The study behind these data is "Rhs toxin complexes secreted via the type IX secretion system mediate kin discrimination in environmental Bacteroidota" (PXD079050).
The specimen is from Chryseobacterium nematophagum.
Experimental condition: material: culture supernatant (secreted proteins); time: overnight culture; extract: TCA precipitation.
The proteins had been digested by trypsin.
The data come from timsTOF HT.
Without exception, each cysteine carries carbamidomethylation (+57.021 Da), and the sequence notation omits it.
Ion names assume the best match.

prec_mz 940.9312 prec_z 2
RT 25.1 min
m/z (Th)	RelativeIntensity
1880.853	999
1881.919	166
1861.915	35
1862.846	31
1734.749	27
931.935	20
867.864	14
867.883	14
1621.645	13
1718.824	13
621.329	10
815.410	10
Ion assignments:
m/z 1880.853: precursor
m/z 1734.749: b14
m/z 931.935: precursor-H2O^2
m/z 867.883: b14^2
m/z 621.329: y5
m/z 815.410: y7
Top candidate: YCDELKEQGHTEMIK (highly likely)
Precursor mass error: +1.8 ppm | Share of listed intensity explained: 80% | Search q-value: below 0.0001 | Taxon: Chryseobacterium nematophagum | Order not fixed by the main ion series: Y1-Q8, G9-H10, T11-I14